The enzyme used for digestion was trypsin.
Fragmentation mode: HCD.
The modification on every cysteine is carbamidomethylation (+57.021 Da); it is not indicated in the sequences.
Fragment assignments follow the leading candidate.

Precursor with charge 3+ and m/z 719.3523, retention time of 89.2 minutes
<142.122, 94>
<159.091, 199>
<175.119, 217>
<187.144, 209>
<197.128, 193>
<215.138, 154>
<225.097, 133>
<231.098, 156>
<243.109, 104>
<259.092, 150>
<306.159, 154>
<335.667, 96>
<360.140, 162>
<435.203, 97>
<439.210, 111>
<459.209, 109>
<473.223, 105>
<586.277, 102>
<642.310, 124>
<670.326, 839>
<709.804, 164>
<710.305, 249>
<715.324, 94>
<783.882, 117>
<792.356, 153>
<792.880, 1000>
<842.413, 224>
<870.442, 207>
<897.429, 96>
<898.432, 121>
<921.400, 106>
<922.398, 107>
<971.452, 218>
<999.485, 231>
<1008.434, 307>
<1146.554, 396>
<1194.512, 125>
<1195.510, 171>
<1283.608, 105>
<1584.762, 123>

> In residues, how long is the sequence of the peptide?
Number of residues: 19.

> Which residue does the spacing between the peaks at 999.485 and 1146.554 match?
Gap 147.069: phenylalanine (F), residue mass 147.068.

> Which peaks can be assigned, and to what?
y1+ (175.119) | y6+ (670.326) | y6++ (335.667) | y8+ (870.442) | y9+ (999.485) | y10+ (1146.554) | y11+ (1283.608) | y11++ (642.310) | y14+ (1584.762) | y14++ (792.880) | y15++ (842.413) | y17++ (971.452) | b2+ (215.138) | b4+ (473.223) | y14-H2O++ (783.882) | b2-H2O+ (197.128) | a2+ (187.144) | int(SH) (225.097) | int(TE) (231.098) | int(EE) (259.092) | int(TEE) (360.140) | int(PGFH) (439.210) | int(TEEV) (459.209) | int(PGFHF) (586.277) | int(PGFHFE) (715.324)

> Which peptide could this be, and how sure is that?
LTEEVPGFHFETVPSSSHR - 99%
Further peaks fit a co-eluting peptide: QNWSEDEIEMR (2+), giving b2+ (243.109) | y2+ (306.159) | y3+ (435.203) | y6+ (792.356) | y7+ (921.400) | y8+ (1008.434) | y9+ (1194.512)